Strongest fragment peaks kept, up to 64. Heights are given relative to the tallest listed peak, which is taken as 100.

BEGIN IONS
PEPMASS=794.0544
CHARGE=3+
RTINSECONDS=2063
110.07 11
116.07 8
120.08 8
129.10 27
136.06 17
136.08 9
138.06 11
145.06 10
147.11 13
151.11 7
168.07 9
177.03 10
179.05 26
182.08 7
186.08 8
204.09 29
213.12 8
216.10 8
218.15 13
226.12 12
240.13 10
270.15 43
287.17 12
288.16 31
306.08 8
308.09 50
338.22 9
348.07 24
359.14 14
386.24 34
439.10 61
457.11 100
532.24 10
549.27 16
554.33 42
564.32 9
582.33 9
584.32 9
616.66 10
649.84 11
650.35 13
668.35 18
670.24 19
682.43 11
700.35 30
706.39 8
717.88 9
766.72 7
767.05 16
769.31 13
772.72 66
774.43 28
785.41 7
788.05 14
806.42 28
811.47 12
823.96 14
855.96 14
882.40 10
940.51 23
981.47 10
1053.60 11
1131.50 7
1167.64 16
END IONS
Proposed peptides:
  (ac)-SSSNDHVLVPM(ox)SQRNNNGLPR | high
Mods: acetylation on the N-terminus and oxidation on M11 | Theoretical neutral mass: 2379.1350 Da | Bonds covered: 5 of 20 | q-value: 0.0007 | Neutral mass: 2379.141 Da | Order not fixed by the main ion series: S1-H6, P10-Q13, R14-R21
What each peak is: y8 (940.51), y12(2+) (700.35), y14(2+) (806.42), y15(2+) (855.96), b6 (670.24), b7 (769.31), b8 (882.40), b9 (981.47), y12-CH4SO(2+) (668.35), y14-CH4SO(2+) (774.43), y15-CH4SO(2+) (823.96), p-CH4SO(3+) (772.72), p-H2O(3+) (788.05), H immonium (110.07)

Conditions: The origin of the sample is Mus musculus. The experiment did not involve protease digestion of the sample. Precursor fragmentation: HCD.